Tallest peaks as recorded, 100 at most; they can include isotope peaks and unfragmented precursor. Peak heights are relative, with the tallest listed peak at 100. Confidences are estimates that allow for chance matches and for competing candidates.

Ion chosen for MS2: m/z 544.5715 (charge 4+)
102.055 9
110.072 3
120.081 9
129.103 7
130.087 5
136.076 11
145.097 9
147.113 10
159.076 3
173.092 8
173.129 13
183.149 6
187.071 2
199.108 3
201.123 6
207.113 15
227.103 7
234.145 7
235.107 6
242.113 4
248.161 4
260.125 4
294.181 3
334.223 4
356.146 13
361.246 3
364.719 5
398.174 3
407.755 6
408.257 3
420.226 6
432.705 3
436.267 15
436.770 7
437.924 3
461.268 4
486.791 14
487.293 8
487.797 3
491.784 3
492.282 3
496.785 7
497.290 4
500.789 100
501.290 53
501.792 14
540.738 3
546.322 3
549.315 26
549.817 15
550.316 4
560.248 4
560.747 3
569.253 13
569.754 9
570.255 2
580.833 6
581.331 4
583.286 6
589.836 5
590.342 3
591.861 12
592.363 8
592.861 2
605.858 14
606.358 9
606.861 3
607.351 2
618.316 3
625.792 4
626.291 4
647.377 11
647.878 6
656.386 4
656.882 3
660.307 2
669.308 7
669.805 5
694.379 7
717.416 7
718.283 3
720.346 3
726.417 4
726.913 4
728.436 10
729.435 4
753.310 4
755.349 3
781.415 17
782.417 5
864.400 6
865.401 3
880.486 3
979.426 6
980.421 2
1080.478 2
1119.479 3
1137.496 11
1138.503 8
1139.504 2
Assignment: ISRHSVLGAAVSIGVPQGVSLK, good, 90%
PTMs: none | Chemical formula: C96H167N29O28 | Theoretical neutral mass: 2174.2535 Da | Error: +1.5 ppm | Explained intensity: 13% | Bond coverage: 7 of 21 | Protein's organism: Mus musculus | Observed mass: 2174.257 Da
Fragment assignments:
y1	147.113
y7	728.436
y7++	364.719
b2	201.123
b9++	461.268
b10++	496.785
b11++	546.322
b12++	589.836
y1-H2O	129.103
y1-NH3	130.087
b12-H2O++	580.833
a2	173.129
imm(H)	110.072
b10++ isotope	497.290
b12-H2O++ isotope	581.331
b12++ isotope	590.342
y7 isotope	729.435
Another precursor seems to contribute: SFYPEEVSSM(ox)VLTK [z=3] - b2 235.107, y2 248.161, y3 361.246, b3 398.174, y5 607.351, y6 694.379, b6 753.310, y7 781.415, y8 880.486

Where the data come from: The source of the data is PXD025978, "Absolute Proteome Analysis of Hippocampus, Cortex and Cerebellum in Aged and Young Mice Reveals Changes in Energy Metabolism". Taxonomy: Mus musculus. Sample conditions: strain: C57BL/10J; extract: SDS lysate, MED FASP LysC and trypsin digest. Peptides were generated by digestion with trypsin. Peptides were fragmented with HCD and the spectra were recorded on Q Exactive HF.